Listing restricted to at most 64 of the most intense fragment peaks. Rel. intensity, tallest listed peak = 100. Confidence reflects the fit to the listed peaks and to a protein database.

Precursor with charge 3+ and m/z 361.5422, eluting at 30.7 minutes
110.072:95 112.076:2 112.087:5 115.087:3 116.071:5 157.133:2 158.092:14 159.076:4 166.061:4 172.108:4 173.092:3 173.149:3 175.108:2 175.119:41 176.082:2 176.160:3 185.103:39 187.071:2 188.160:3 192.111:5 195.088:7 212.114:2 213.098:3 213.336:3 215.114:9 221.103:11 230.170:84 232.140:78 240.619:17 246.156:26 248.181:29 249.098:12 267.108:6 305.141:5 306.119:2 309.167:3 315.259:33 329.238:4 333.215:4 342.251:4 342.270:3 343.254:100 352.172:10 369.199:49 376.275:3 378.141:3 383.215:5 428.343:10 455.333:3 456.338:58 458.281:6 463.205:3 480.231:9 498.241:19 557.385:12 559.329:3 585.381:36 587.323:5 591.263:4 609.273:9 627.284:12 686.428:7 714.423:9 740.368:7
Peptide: [TMT6plex]-LLEEHGR
Confidence: high, 99%
Not ruled out: none in contention
PTMs: a TMT 6/10/11-plex tag on the N-terminus | Elemental formula: C44[13C]4H80N13[15N]O14 | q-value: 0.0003 | Observed mass: 1081.605 Da
Identified fragments:
110.07 imm H
112.09 imm R-NH3
158.09 y1-NH3
175.12 y1
185.10 y3++
195.09 internal HG
215.11 y2-NH3
230.17 cleaved tag
232.14 y2
240.62 y4-H2O++
249.10 internal EH-H2O
267.11 internal EH
305.14 y5-H2O++
315.26 a1
343.25 b1
352.17 y3-NH3
369.20 y3
428.34 a2
456.34 b2
480.23 y4-H2O
498.24 y4
557.39 a3
585.38 b3
609.27 y5-H2O
627.28 y5
686.43 a4
714.42 b4
740.37 y6

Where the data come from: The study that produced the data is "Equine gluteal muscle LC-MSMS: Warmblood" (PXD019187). Species sampled: Equus caballus. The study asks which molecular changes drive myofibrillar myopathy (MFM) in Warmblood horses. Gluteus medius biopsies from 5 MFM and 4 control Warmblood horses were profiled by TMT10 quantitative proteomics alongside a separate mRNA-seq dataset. Experimental condition: strain: Warmblood; material: gluteus medius muscle; mixed groups: myofibrillar myopathy and control horses in one TMT10 set; extract: RIPA buffer protein extract, tryptic peptides. The sample was digested using trypsin. The instrument was Q Exactive HF.